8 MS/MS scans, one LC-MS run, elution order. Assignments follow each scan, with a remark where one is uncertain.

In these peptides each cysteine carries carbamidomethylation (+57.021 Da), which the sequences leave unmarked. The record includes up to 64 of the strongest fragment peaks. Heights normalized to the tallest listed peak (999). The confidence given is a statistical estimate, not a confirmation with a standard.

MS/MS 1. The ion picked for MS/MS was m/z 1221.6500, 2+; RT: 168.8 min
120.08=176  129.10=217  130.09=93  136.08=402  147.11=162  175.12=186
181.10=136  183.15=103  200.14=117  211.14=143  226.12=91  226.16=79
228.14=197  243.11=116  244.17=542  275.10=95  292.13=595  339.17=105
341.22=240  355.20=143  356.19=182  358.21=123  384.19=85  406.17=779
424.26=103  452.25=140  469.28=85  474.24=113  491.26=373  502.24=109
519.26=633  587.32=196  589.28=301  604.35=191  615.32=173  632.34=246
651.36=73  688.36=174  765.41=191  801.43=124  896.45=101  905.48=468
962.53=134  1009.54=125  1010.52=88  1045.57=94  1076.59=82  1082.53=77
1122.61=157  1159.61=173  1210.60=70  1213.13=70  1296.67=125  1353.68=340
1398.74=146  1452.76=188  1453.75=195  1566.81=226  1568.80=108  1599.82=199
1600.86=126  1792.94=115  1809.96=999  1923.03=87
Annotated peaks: {"147.11": "y1 +K", "244.17": "y2 +P", "589.28": "y5 +SEE", "688.36": "y6 +V", "801.43": "y7 +L", "1045.57": "y9 +ML", "1159.61": "y10 +N", "1296.67": "y11 +H", "1353.68": "y12 +G", "1452.76": "y13 +V", "1599.82": "y14 +F", "1809.96": "y16 +PL", "905.48": "y16^2+", "1923.03": "y17 +L", "292.13": "b2 +YQ", "406.17": "b3 +N", "519.26": "b4 +L", "632.34": "b5 +L", "129.10": "y1-H2O", "130.09": "y1-NH3", "226.16": "y2-H2O", "355.20": "y3-H2O", "1792.94": "y16-NH3", "275.10": "b2-NH3", "615.32": "b5-NH3", "491.26": "a4", "604.35": "a5", "183.15": "LP-CO internal", "200.14": "NL-CO internal", "211.14": "LP internal", "228.14": "NL internal", "243.11": "QN internal", "341.22": "NLL internal", "356.19": "QNL internal", "358.21": "PLF internal", "469.28": "QNLL internal", "651.36": "PLFVGH internal", "120.08": "imm F", "136.08": "imm Y"}
Interpretation: YQNLLPLFVGHNMLLVSEEPK with an M+1 precursor
Chance of being right: 0.90

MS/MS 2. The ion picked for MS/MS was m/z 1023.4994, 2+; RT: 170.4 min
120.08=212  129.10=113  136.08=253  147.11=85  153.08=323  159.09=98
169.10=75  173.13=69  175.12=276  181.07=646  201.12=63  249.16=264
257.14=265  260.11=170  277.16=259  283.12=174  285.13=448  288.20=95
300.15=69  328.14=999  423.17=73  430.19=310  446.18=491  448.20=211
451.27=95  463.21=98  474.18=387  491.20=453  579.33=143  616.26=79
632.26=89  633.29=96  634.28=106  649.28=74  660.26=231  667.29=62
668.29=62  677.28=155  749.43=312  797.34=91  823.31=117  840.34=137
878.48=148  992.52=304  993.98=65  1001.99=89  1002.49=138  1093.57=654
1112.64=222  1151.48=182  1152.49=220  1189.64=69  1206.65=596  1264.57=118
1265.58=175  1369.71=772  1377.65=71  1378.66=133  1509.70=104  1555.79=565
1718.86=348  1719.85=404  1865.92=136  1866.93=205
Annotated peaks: {"175.12": "y1 +R", "288.20": "y2 +L", "451.27": "y3 +Y", "579.33": "y4 +Q", "749.43": "y6 +GI", "878.48": "y7 +E", "992.52": "y8 +N", "1093.57": "y9 +T", "1206.65": "y10 +L", "1369.71": "y11 +Y", "1555.79": "y12 +W", "1718.86": "y13 +Y", "1865.92": "y14 +F", "181.07": "b1 +[Carbamyl]-H", "328.14": "b2 +F", "491.20": "b3 +Y", "677.28": "b4 +W", "840.34": "b5 +Y", "649.28": "b9^2+", "153.08": "a1", "300.15": "a2", "463.21": "a3", "249.16": "YL-CO internal", "277.16": "YL internal", "120.08": "imm F", "136.08": "imm Y", "159.09": "imm W", "1719.85": "y13 isotope", "1866.93": "y14 isotope"}
Interpretation: [Carbamyl]-HFYWYLTNEGIQYLR
Chance of being right: 0.99

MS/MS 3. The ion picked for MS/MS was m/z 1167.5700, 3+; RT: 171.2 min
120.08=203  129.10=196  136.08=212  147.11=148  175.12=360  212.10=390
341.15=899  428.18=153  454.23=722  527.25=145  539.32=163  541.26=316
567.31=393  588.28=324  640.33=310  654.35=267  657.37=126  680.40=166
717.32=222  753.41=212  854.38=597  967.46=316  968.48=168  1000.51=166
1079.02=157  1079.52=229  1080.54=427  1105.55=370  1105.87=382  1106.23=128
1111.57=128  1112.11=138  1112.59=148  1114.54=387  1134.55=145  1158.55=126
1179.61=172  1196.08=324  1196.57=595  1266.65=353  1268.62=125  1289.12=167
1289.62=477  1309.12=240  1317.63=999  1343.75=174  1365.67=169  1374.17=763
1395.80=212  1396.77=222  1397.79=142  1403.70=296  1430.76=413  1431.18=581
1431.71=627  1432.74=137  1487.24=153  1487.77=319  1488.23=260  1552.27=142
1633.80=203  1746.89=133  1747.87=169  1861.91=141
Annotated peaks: {"175.12": "y1 +R", "588.28": "y4 +YYS", "717.32": "y5 +E", "854.38": "y6 +H", "967.46": "y7 +I", "1080.54": "y8 +L", "1179.61": "y9 +V", "1266.65": "y10 +S", "1403.70": "y11 +H", "1633.80": "y13 +TE", "1746.89": "y14 +I", "1861.91": "y15 +D", "1079.02": "y18^2+ +TGH", "1114.54": "y19^2+ +A", "1196.08": "y20^2+ +Y", "1289.12": "y21^2+ +W", "1317.63": "y22^2+ +G", "1374.17": "y23^2+ +L", "1487.24": "y25^2+ +LI", "527.25": "b5", "640.33": "b6 +L", "753.41": "b7 +I", "1105.55": "y19-H2O^2+", "1309.12": "y22-NH3^2+", "1365.67": "y23-NH3^2+", "212.10": "PN internal", "341.15": "PNE internal", "428.18": "SPNE internal", "454.23": "PNEL internal", "567.31": "PNELI internal", "680.40": "PNELIL internal", "136.08": "imm Y", "1079.52": "y18^2+ isotope", "1196.57": "y20^2+ isotope", "1289.62": "y21^2+ isotope"}
Interpretation: VSPNELILGWYATGHDITEHSVLIHEYYSR with an M+1 precursor
Chance of being right: 0.90

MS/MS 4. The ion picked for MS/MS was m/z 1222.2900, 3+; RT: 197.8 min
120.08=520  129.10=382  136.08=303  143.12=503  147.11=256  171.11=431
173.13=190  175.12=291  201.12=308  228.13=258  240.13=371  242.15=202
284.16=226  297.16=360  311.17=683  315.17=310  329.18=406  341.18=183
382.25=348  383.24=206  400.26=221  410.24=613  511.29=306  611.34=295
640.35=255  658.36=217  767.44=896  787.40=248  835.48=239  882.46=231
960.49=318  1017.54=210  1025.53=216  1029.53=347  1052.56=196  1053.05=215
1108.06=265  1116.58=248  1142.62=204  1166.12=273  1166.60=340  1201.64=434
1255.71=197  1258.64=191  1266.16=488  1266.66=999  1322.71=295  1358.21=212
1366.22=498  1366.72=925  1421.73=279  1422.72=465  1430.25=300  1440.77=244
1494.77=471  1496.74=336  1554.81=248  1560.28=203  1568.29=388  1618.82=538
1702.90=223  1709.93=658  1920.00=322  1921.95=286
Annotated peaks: {"147.11": "y1 +K", "383.24": "y3 +HV", "611.34": "y5 +PM", "767.44": "y6 +R", "882.46": "y7 +D", "1029.53": "y8 +F", "1142.62": "y9 +L", "1255.71": "y10 +L", "1440.77": "y12 +GQ", "1554.81": "y13 +N", "1920.00": "y16 +SMF", "960.49": "y16^2+", "1052.56": "y18^2+ +AI", "1116.58": "y19^2+ +Q", "1166.12": "y20^2+ +V", "1201.64": "y21^2+ +A", "1266.16": "y22^2+ +E", "1322.71": "y23^2+ +I", "1366.22": "y24^2+ +S", "1430.25": "y25^2+ +Q", "1494.77": "y26^2+ +E", "1568.29": "y27^2+ +F", "1618.82": "y28^2+ +T", "171.11": "b2 +GI", "228.13": "b3 +G", "329.18": "b4 +T", "129.10": "y1-H2O", "1366.72": "y11-NH3", "1108.06": "y19-NH3^2+", "1421.73": "y25-NH3^2+", "311.17": "b4-H2O", "410.24": "b5-H2O", "511.29": "b6-H2O", "658.36": "b7-H2O", "787.40": "b8-H2O", "143.12": "a2", "173.13": "TV-CO internal", "201.12": "TV internal", "242.15": "QL internal", "120.08": "imm F", "1266.66": "y22^2+ isotope"}
Interpretation: GIGTVTFEQSIEAVQAISMFNGQLLFDRPMHVK with an M+1 precursor
Chance of being right: 0.90

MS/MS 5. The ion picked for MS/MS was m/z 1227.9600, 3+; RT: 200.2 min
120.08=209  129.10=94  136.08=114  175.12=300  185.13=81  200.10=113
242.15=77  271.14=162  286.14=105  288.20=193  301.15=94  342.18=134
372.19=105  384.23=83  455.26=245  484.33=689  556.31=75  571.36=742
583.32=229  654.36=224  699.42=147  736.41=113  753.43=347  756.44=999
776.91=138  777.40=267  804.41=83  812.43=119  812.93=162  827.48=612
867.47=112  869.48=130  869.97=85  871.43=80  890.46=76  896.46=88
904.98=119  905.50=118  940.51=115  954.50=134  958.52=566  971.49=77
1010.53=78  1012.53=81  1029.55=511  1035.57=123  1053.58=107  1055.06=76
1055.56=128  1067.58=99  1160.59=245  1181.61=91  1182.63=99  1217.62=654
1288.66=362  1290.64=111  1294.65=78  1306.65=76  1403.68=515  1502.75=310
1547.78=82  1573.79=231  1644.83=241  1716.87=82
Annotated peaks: {"175.12": "y1 +R", "288.20": "y2 +L", "484.33": "y4 +PV", "571.36": "y5 +S", "699.42": "y6 +Q", "756.44": "y7 +G", "827.48": "y8 +A", "958.52": "y9 +M", "1029.55": "y10 +A", "1160.59": "y11 +M", "1217.62": "y12 +G", "1288.66": "y13 +A", "1403.68": "y14 +D", "1502.75": "y15 +V", "1573.79": "y16 +A", "1644.83": "y17 +A", "200.10": "b2 +AQ", "271.14": "b3 +A", "342.18": "b4 +A", "455.26": "b5 +L", "583.32": "b6 +Q", "654.36": "b7 +A", "753.43": "b8 +V", "867.47": "b9 +N", "954.50": "b10 +S", "1053.58": "b11 +V", "1182.63": "b12 +Q[Deamidated]", "940.51": "y9-H2O", "1012.53": "y10-NH3", "1306.65": "y28-NH3^2+", "1035.57": "b11-H2O", "185.13": "AL internal", "242.15": "LQ internal", "286.14": "AVD internal", "301.15": "VNS internal", "372.19": "AVNS internal", "384.23": "QAAL internal"}
Interpretation: AQAALQAVNSVQ[Deamidated]SGNLALAASAAAVDAGMAMAGQSPVLR
Chance of being right: 0.85
Alternatives: AQAALQAVNSVQSGN[Deamidated]LALAASAAAVDAGMAMAGQSPVLR (0.15)
The site of the modification is ambiguous.

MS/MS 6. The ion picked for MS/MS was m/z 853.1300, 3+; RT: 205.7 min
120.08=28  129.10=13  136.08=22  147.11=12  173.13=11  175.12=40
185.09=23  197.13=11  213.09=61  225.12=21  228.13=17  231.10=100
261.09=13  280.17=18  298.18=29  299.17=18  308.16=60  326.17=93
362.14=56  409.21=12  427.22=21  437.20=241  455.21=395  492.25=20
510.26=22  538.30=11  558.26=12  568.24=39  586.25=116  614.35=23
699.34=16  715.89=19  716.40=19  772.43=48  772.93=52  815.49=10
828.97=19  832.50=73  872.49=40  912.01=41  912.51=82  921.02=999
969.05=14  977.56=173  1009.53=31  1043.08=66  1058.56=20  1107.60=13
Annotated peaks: {"175.12": "y1 +R", "832.50": "y7", "538.30": "y10^2+ +GAD", "715.89": "y13^2+ +NQL", "772.43": "y14^2+ +L", "828.97": "y15^2+ +I", "872.49": "y16^2+ +S", "921.02": "y17^2+ +P", "977.56": "y18^2+ +L", "1043.08": "y19^2+ +M", "1107.60": "y20^2+ +E", "1058.56": "y10-NH3", "912.01": "y17-H2O^2+", "912.51": "y17-NH3^2+", "969.05": "y18-NH3^2+", "225.12": "b2-H2O", "326.17": "b3-H2O", "455.21": "b4-H2O", "586.25": "b5-H2O", "699.34": "b6-H2O", "185.09": "PS internal", "213.09": "TE-H2O internal", "228.13": "LN internal", "231.10": "TE internal", "261.09": "EM internal", "280.17": "LPS-H2O internal", "298.18": "LPS internal", "299.17": "QLG internal", "362.14": "TEM internal", "716.40": "y13^2+ isotope", "772.93": "y14^2+ isotope"}
Interpretation: Q[Deamidated]LTEMLPSILNQLGADSLTSLRR
Chance of being right: 0.60
Alternatives: QLTEMLPSILNQLGADSLTSLRR with an M+1 precursor (0.40)
Deamidation and a 13C precursor both add about 1 Da.

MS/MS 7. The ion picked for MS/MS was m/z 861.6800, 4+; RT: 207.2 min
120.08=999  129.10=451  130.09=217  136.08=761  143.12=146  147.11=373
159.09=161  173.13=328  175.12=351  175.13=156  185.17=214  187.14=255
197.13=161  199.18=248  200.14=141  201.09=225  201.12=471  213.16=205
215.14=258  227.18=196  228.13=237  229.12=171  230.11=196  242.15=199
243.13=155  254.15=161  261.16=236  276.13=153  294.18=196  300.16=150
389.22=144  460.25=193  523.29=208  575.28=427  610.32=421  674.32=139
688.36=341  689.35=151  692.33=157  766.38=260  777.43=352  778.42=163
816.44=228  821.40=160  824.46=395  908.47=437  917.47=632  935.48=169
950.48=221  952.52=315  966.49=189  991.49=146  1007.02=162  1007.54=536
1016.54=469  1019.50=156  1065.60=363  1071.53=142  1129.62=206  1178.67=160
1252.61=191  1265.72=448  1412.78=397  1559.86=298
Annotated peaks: {"147.11": "y1 +K", "261.16": "y2 +N", "389.22": "y3 +Q", "460.25": "y4 +A", "575.28": "y5 +D", "688.36": "y6 +I", "917.47": "y8 +TQ", "1016.54": "y9 +V", "1129.62": "y10 +I", "777.43": "b7", "908.47": "b8 +M", "1007.54": "b9 +V", "1252.61": "b12 +MGG", "692.33": "b13^2+ +M", "129.10": "y1-H2O", "130.09": "y1-NH3", "300.16": "IDA internal"}
Interpretation: VHNILAEMVMGGMVLETNMNEIVTQIDAQNK with an M+1 precursor
Chance of being right: 0.85

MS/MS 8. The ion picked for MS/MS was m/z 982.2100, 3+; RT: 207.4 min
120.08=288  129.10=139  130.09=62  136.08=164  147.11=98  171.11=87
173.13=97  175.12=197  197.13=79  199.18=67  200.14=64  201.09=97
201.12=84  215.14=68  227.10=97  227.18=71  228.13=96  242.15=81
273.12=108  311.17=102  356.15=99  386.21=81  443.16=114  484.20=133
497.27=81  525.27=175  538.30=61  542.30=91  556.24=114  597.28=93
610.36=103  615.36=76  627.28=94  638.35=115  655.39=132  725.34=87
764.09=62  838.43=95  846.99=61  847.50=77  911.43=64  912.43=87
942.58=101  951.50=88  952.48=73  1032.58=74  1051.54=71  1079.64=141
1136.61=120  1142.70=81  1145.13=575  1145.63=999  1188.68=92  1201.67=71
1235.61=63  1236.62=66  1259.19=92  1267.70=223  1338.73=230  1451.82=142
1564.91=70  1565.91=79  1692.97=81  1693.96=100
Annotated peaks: {"175.12": "y1 +R", "615.36": "y5", "942.58": "y8 +TLL", "1079.64": "y9 +H", "1267.70": "y11 +GM", "1338.73": "y12 +A", "1451.82": "y13 +L", "1564.91": "y14 +L", "1692.97": "y16 +GA", "846.99": "y16^2+", "1145.13": "y21^2+", "1201.67": "y22^2+ +L", "171.11": "b2 +LG", "542.30": "b6", "655.39": "b7 +L", "1136.61": "y21-NH3^2+", "525.27": "b6-NH3", "638.35": "b7-NH3", "242.15": "LGA internal", "273.12": "SAN internal", "356.15": "PEE internal", "386.21": "SANL internal", "484.20": "PEEQ internal", "847.50": "y16^2+ isotope", "1145.63": "y21^2+ isotope", "1565.91": "y14 isotope"}
Interpretation: LGVSANLPEEQLGALLAGMHTLLQQALR with an M+1 precursor
Chance of being right: 0.90

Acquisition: The origin of the sample is Homo sapiens. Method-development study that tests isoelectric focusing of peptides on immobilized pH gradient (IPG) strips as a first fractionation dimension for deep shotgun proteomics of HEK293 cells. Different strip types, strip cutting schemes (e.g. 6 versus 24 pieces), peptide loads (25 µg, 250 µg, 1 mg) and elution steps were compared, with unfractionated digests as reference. Proteolytic enzyme: trypsin. The experiment used HCD for fragmentation.